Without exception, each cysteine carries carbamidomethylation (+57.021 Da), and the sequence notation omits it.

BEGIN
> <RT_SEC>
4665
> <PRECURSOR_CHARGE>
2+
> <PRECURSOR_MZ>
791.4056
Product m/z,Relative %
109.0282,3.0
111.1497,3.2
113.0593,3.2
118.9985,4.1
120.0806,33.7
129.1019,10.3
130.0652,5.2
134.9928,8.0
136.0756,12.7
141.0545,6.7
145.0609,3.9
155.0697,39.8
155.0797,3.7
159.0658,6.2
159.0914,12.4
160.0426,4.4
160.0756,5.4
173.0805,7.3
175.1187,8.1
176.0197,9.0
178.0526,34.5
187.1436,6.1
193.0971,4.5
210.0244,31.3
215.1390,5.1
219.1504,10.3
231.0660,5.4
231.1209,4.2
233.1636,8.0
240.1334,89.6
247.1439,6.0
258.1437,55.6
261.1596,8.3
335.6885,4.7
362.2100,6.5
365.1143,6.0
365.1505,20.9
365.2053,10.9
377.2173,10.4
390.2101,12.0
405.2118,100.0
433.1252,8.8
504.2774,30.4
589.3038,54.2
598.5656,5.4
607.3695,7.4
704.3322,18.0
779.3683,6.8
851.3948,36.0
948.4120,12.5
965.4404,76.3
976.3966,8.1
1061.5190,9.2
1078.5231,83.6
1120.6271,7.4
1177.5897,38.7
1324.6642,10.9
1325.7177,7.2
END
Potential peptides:
1. (+43.01)-TLFVINFDAQNTR, 0.90
PTMs: carbamylation on the N-terminus | Elemental formula: C70H108N20O22 | Calculated mass: 1580.7947 Da | Intensity explained: 67% | Bond coverage: 10 of 12
Fragment ions:
120.0806: Imm-F
145.0609: b1
175.1187: y1
219.1504: internal FV-CO
233.1636: internal LF-CO
240.1334: b2-H2O
247.1439: internal FV
258.1437: b2
261.1596: internal LF
377.2173: a3
390.2101: y3
405.2118: b3
504.2774: b4
589.3038: y5
704.3322: y6
851.3948: y7
948.4120: y8-NH3
965.4404: y8
1078.5231: y9
1177.5897: y10
1324.6642: y11

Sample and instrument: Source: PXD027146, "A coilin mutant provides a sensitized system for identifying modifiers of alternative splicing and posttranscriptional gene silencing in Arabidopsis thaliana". Organism(s): Arabidopsis thaliana. Sample details: strain: Col-0; material: seedlings; time: 2 weeks old. The protein sample was treated with trypsin for digestion. Measured on Q Exactive (HCD).